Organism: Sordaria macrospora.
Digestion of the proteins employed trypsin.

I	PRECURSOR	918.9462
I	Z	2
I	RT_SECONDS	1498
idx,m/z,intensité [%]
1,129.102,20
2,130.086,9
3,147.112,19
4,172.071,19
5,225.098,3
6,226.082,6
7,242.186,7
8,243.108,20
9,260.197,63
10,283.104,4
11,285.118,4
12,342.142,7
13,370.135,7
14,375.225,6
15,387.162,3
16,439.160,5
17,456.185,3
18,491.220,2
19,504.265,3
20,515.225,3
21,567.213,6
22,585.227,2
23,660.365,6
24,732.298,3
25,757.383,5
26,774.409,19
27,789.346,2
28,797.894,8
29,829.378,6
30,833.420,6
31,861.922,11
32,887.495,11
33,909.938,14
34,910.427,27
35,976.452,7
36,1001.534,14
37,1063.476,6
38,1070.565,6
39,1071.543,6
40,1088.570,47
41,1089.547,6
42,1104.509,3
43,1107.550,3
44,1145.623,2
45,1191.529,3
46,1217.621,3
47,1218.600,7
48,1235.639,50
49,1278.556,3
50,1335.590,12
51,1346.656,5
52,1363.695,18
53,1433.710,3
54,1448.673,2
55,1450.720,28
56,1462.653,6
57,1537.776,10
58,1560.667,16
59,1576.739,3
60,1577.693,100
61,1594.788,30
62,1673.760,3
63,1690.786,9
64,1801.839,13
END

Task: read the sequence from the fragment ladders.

The precursor's neutral mass is 1835.878 Da, given m/z 918.9462 and charge 2+.

y-ion ladder, read starting at the C-terminus, from H2O plus a proton (19.018):
y1 147.112: +128.094 = K
y2 260.197: +113.085 = L/I
y3 375.225: +115.028 = D
y4 504.265: +129.040 = E
y5 660.365: +156.100 = R
y6 774.409: +114.044 = N
y7 887.495: +113.086 = L/I
y8 1001.534: +114.039 = N
y9 1088.570: +87.036 = S
y10 1235.639: +147.069 = F
y11 1363.695: +128.056 = Q
y12 1450.720: +87.025 = S
y14 1594.788: +144.068 = perhaps G + S (order unknown)
From the final y ion to the whole peptide (MH+): 242.10 = perhaps N + Q (order unknown)

b ions in order from the N-terminus, measured from a proton (1.007):
b2 172.071: +171.064 = perhaps G + N (order unknown)
b3 243.108: +71.037 = A
b5 387.162: +144.054 = perhaps G + S (order unknown)
b 1063.476: +676.314 = an unresolved gap
b 1462.653: +399.177 = an unresolved gap
b 1577.693: +115.040 = D
b 1690.786: +113.093 = L/I
Beyond the last b ion, up to the whole peptide (MH+, less water): 128.09 = K

These singly charged ions give only part of the sequence: [gap 171.064]A[gap 144.054]SQFSNLNREDLK. I and L are not distinguished.

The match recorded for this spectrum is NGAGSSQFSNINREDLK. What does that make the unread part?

NG weighs 171.064, for the gap of 171.064.
GS weighs 144.053, for the gap of 144.054.
Total: 1835.876 Da calculated, 1835.878 Da from the precursor.

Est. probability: 99%
Peak annotations: [(147.112, "y(1)"), (260.197, "y(2)"), (375.225, "y(3)"), (504.265, "y(4)"), (660.365, "y(5)"), (774.409, "y(6)"), (887.495, "y(7)"), (1001.534, "y(8)"), (1088.570, "y(9)"), (1235.639, "y(10)"), (1363.695, "y(11)"), (1450.720, "y(12)"), (1537.776, "y(13)"), (1594.788, "y(14)"), (797.894, "y(14)(2+)"), (833.420, "y(15)(2+)"), (861.922, "y(16)(2+)"), (172.071, "b(2)"), (243.108, "b(3)"), (387.162, "b(5)"), (1063.476, "b(11)"), (1462.653, "b(14)"), (1577.693, "b(15)"), (789.346, "b(15)(2+)"), (1690.786, "b(16)"), (129.102, "y(1)-H2O"), (130.086, "y(1)-NH3"), (242.186, "y(2)-H2O"), (757.383, "y(6)-NH3"), (1070.565, "y(9)-H2O"), (1071.543, "y(9)-NH3"), (1217.621, "y(10)-H2O"), (1218.600, "y(10)-NH3"), (1346.656, "y(11)-NH3"), (1433.710, "y(12)-NH3"), (225.098, "b(3)-H2O"), (226.082, "b(3)-NH3"), (283.104, "b(4)-NH3"), (370.135, "b(5)-NH3"), (456.185, "b(6)-H2O"), (585.227, "b(7)-NH3"), (732.298, "b(8)-NH3"), (1560.667, "b(15)-NH3"), (1673.760, "b(16)-NH3"), (909.938, "precursor-H2O(2+)"), (910.427, "precursor-NH3(2+)")]